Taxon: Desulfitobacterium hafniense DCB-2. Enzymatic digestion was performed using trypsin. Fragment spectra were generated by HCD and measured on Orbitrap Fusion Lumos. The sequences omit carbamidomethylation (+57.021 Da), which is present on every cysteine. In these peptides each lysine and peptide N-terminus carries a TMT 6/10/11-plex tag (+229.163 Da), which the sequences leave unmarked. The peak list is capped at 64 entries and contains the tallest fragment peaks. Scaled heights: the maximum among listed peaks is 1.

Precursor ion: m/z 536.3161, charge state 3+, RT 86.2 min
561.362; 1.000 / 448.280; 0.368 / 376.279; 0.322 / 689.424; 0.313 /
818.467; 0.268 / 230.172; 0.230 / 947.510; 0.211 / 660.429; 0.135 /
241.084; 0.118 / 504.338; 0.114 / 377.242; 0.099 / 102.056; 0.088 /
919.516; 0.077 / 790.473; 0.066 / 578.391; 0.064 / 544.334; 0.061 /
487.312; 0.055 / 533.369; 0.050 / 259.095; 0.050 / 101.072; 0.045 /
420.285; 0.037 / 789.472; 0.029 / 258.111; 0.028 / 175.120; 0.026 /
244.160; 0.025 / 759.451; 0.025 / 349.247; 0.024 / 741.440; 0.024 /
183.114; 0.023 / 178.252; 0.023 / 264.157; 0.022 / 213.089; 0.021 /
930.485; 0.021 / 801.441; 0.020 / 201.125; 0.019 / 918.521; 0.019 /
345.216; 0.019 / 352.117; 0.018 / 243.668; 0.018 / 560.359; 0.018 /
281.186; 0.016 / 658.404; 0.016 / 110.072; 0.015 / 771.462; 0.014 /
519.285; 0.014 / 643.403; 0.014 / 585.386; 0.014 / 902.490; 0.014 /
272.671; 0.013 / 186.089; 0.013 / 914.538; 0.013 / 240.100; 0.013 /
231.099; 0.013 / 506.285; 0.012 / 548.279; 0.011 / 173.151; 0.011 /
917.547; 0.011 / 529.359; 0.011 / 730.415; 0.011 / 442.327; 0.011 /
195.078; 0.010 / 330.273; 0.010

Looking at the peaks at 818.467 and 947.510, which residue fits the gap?
Observed difference: 129.043. Matching residue: glutamate (E). Residue mass: 129.043.

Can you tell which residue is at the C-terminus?
Lysine (K).

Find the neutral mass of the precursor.
Neutral mass = 3 × (m/z − 1.00728) = 1605.926 Da.

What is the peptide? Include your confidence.
FALQEEVGQK 0.99

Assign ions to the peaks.
y1 = 376.279, y2 = 504.338, y3++ = 281.186, y4 = 660.429, y5 = 789.472, y6 = 918.521, b1 = 377.242, b2 = 448.280, b3 = 561.362, b4 = 689.424, b5 = 818.467, b6 = 947.510, y2-NH3 = 487.312, y2-NH3++ = 244.160, y3-NH3 = 544.334, y3-NH3++ = 272.671, y4-NH3 = 643.403, y5-H2O = 771.462, b5-NH3 = 801.441, b6-NH3 = 930.485, a1 = 349.247, a2 = 420.285, a3 = 533.369, a5 = 790.473, a6 = 919.516, int GQ = 186.089, int EE-CO = 231.099, int QE-H2O = 240.100, int EE-H2O = 241.084, int QE = 258.111, int EE = 259.095, Q immonium = 101.072, E immonium = 102.056, intact tag = 230.172

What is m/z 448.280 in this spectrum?
The peak at m/z 448.280 is b2: the first 2 residues (FA), charge 1+.